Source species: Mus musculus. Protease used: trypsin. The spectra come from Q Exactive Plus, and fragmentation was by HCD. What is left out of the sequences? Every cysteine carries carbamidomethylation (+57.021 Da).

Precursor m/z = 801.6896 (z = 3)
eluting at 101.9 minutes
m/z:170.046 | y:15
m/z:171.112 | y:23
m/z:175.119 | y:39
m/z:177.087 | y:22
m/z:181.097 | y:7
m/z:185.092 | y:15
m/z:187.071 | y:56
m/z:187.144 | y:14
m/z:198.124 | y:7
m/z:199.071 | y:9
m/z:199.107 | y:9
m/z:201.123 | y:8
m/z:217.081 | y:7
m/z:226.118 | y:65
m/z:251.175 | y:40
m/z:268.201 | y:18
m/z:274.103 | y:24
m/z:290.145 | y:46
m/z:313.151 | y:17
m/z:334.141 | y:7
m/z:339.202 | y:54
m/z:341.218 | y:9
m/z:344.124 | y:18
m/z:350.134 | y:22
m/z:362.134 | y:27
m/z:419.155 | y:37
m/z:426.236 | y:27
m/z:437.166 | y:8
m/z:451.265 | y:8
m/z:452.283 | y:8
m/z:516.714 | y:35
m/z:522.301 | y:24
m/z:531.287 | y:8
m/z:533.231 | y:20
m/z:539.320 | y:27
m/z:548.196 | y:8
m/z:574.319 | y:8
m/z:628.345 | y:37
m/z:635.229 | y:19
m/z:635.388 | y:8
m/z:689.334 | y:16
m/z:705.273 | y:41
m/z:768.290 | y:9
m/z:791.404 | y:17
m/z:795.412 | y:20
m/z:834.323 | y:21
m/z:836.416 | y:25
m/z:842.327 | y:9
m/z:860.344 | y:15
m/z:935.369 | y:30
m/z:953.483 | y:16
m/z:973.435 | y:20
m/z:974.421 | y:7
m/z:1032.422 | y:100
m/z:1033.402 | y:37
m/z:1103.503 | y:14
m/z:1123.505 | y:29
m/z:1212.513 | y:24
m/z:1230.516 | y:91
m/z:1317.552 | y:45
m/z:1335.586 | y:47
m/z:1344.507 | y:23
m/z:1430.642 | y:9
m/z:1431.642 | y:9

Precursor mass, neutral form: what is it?
2402.047 Da; that is (m/z − 1.00728) times 3.

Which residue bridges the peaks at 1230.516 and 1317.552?
For a gap of 87.036, the match is serine (S), with residue mass 87.032.

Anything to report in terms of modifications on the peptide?
Yes. On the peptide: cyclisation to pyroglutamate on the N-terminus.

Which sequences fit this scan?
(-17.03)-QSYGESPQLLSPTPTEGDQDDR (high)

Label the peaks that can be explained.
| m/z | ion |
|---|---|
| 171.112 | PT-28 internal |
| 175.119 | y1 |
| 181.097 | PT-18 internal |
| 185.092 | SP internal |
| 187.071 | GE internal |
| 198.124 | PQ-28 internal |
| 199.071 | b2 |
| 199.107 | PT internal |
| 201.123 | LS internal |
| 217.081 | ES internal |
| 226.118 | PQ internal |
| 274.103 | GES internal |
| 290.145 | y2 |
| 313.151 | SPQ internal |
| 334.141 | a3 |
| 339.202 | PQL internal |
| 344.124 | b3-18 |
| 350.134 | YGE internal |
| 362.134 | b3 |
| 419.155 | b4 |
| 426.236 | SPQL internal |
| 437.166 | SYGE internal |
| 452.283 | PQLL internal |
| 516.714 | y9^2 |
| 533.231 | y4 |
| 539.320 | PQLLS internal |
| 548.196 | b5 |
| 635.229 | b6 |
| 705.273 | y6 |
| 834.323 | y7 |
| 842.327 | b8-18 |
| 860.344 | b8 |
| 935.369 | y8 |
| 973.435 | b9 |
| 1032.422 | y9 |
| 1212.513 | y11-18 |
| 1230.516 | y11 |
| 1317.552 | y12 |
| 1430.642 | y13 |
| 1431.642 | y13 isotope |